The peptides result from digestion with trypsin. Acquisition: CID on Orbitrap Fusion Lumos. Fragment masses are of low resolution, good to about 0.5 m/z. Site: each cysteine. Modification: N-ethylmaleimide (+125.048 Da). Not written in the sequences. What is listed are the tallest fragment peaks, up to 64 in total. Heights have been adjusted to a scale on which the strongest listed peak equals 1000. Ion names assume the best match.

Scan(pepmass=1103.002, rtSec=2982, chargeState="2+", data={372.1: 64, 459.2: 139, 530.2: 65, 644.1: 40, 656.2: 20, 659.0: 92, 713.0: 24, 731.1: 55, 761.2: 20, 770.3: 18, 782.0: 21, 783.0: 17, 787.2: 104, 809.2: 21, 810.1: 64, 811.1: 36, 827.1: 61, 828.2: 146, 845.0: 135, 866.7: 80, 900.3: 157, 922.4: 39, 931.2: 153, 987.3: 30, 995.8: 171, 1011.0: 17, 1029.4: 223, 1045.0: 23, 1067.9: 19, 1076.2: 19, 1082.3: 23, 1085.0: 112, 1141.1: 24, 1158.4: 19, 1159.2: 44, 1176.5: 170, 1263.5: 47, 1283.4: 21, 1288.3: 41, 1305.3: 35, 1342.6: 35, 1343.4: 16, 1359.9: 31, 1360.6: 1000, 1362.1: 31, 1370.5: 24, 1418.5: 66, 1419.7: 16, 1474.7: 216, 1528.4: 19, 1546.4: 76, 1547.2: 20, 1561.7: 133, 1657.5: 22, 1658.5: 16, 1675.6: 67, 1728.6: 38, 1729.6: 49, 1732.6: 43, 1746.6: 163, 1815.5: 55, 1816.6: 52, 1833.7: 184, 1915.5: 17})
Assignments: y3 372.1 | y4 459.2 | b6 644.1 | y6 659.0 | b7-H2O 713.0 | b7 731.1 | y7-NH3 770.3 | y7 787.2 | b8-H2O 827.1 | b8-NH3 828.2 | b8 845.0 | y16++ 866.7 | y8 900.3 | y17-H2O++ 922.4 | y17++ 931.2 | y18++ 995.8 | y9 1029.4 | y10 1176.5 | y11 1263.5 | b12-NH3 1288.3 | b12 1305.3 | y12-H2O 1342.6 | y12 1360.6 | b13 1418.5 | y13 1474.7 | b14 1546.4 | y14 1561.7 | b16-H2O 1728.6 | b16-NH3 1729.6 | y16 1732.6 | b16 1746.6 | b17-H2O 1815.5 | b17 1833.7
Top candidate: DVEEGNSNPSFELQEASPQK (confident, 99%)
Modifications: none; Matched intensity: 81%; Backbone bonds with an ion: 14 of 19; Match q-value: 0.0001; From protein: Solute carrier family 13 member 2 (Slc13a2, Q9ES88); Taxon: Mus musculus; Neutral mass: 2203.989 Da; Order not shown by the fragments: D1-V2, G5-N6, E15-A16, P18-K20